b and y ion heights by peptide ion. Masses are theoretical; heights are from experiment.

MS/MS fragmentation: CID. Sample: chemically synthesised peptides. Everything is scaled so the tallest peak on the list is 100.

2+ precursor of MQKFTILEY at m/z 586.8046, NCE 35
182.081 49 y1
260.106 18 b2
268.138 1 b4^2
311.124 14 y2
375.204 8 b6^2
388.201 9 b3
424.208 18 y3
457.255 3 y7^2
496.268 98 b8^2
521.284 4 y8^2
535.270 6 b4
537.292 9 y4
636.317 14 b5
638.340 4 y5
749.401 35 b6
785.408 11 y6
862.486 81 b7
913.503 40 y7
991.528 100 b8
1041.562 7 y8

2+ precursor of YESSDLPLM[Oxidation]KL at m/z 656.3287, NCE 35
260.197 11 y2
293.113 29 b2
309.188 1 y5^2
380.145 11 b3
407.232 9 y3
423.244 1 y7^2
467.177 1 b4
510.276 4 y9^2
520.316 10 y4
574.797 7 y10^2
582.204 30 b5
590.781 34 b10^2
617.369 100 y5
695.288 33 b6
730.453 22 y6
792.341 2 b7
845.480 9 y7
905.425 7 b8
932.512 12 y8
1019.544 60 y9
1052.460 16 b9
1148.587 2 y10
1180.555 11 b10

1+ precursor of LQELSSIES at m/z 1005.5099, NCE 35
348.177 1 y3
371.193 21 b3
435.209 1 y4
484.277 21 b4
522.241 5 y5
571.309 14 b5
635.325 11 y6
658.341 28 b6
764.367 15 y7
771.425 100 b7
892.426 1 y8
900.467 74 b8

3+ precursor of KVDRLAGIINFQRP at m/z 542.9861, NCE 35
172.102 1 b3^2
200.619 1 y3^2
228.171 5 b2
250.153 1 b4^2
272.172 9 y2
274.153 3 y4^2
331.174 3 y5^2
342.214 4 b6^2
343.198 3 b3
387.716 7 y6^2
400.230 24 y3
427.266 61 b8^2
444.259 2 y7^2
483.808 43 b9^2
499.299 26 b4
508.288 4 y9^2
540.830 1 b10^2
547.299 29 y4
564.830 1 y10^2
612.383 6 b5
614.364 15 b11^2
642.880 10 y11^2
661.342 100 y5
678.393 10 b12^2
683.420 6 b6
700.394 45 y12^2
740.441 10 b7
749.928 67 y13^2
756.444 38 b13^2
774.426 31 y6
853.525 30 b8
887.510 2 y7
944.531 4 y8
966.609 6 b9
1015.568 1 y9
1080.652 1 b10
1128.652 1 y10
1227.721 1 b11
1355.779 1 b12
1399.781 1 y12